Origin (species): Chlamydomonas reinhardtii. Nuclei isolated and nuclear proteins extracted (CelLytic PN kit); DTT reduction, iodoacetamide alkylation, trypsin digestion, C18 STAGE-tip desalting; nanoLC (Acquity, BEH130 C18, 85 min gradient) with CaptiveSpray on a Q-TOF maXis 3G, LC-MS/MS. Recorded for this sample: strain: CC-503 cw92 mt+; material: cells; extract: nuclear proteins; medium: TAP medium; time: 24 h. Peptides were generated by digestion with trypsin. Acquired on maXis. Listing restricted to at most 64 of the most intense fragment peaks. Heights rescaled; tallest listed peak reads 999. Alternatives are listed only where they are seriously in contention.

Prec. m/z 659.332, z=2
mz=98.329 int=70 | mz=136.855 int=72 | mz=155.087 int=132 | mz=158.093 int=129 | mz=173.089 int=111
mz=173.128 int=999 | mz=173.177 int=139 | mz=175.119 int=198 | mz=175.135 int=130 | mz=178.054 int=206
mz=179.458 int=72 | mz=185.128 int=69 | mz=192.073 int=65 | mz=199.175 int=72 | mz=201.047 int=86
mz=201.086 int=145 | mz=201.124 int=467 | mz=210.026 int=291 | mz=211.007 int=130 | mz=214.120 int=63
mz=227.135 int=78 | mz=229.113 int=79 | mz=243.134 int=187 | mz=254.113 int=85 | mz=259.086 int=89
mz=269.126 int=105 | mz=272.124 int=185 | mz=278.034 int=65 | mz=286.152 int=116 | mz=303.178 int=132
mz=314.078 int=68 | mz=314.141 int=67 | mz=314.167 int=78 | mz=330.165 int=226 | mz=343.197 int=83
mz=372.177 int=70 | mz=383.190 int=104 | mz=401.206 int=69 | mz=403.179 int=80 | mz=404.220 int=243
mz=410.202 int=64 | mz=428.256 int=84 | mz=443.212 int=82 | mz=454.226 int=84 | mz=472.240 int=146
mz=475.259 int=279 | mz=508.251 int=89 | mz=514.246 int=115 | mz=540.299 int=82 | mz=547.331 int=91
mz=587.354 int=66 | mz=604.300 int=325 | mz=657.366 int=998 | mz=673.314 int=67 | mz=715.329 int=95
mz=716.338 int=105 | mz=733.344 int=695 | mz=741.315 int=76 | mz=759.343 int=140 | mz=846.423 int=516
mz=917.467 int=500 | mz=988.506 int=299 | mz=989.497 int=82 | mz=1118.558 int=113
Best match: SLEAALEEATQR
ID confidence: 0.99
Competing matches: none found
Mods: none
Elemental formula: C54H92N16O22
Calculated mass: 1316.6572 Da
Matched intensity: 58%
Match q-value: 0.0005
Protein's organism: Chlamydomonas reinhardtii
Residues whose order the peaks leave open: S1-L2
Ions assigned:
mz=98.329 int=70 (?) | mz=136.855 int=72 (?) | mz=155.087 int=132 (?) | mz=158.093 int=129 (y1-NH3) | mz=173.089 int=111 (?)
mz=173.128 int=999 (a2) | mz=173.177 int=139 (?) | mz=175.119 int=198 (y1) | mz=175.135 int=130 (?) | mz=178.054 int=206 (?)
mz=179.458 int=72 (?) | mz=185.128 int=69 (int(AL)) | mz=192.073 int=65 (?) | mz=199.175 int=72 (?) | mz=201.047 int=86 (?)
mz=201.086 int=145 (int(EA)) | mz=201.124 int=467 (b2) | mz=210.026 int=291 (?) | mz=211.007 int=130 (?) | mz=214.120 int=63 (?)
mz=227.135 int=78 (?) | mz=229.113 int=79 (?) | mz=243.134 int=187 (int(LE)) | mz=254.113 int=85 (int(EAA-H2O)) | mz=259.086 int=89 (?)
mz=269.126 int=105 (?) | mz=272.124 int=185 (int(EAA)) | mz=278.034 int=65 (?) | mz=286.152 int=116 (y2-NH3) | mz=303.178 int=132 (y2)
mz=314.078 int=68 (?) | mz=314.141 int=67 (?) | mz=314.167 int=78 (?) | mz=330.165 int=226 (b3) | mz=343.197 int=83 (?)
mz=372.177 int=70 (int(LEE)) | mz=383.190 int=104 (b4-H2O) | mz=401.206 int=69 (b4) | mz=403.179 int=80 (?) | mz=404.220 int=243 (y3)
mz=410.202 int=64 (?) | mz=428.256 int=84 (?) | mz=443.212 int=82 (int(ALEE)) | mz=454.226 int=84 (b5-H2O) | mz=472.240 int=146 (b5)
mz=475.259 int=279 (y4) | mz=508.251 int=89 (?) | mz=514.246 int=115 (?) | mz=540.299 int=82 (?) | mz=547.331 int=91 (?)
mz=587.354 int=66 (?) | mz=604.300 int=325 (y5) | mz=657.366 int=998 (?) | mz=673.314 int=67 (?) | mz=715.329 int=95 (y6-H2O)
mz=716.338 int=105 (?) | mz=733.344 int=695 (y6) | mz=741.315 int=76 (?) | mz=759.343 int=140 (?) | mz=846.423 int=516 (y7)
mz=917.467 int=500 (y8) | mz=988.506 int=299 (y9) | mz=989.497 int=82 (?) | mz=1118.558 int=113 (?)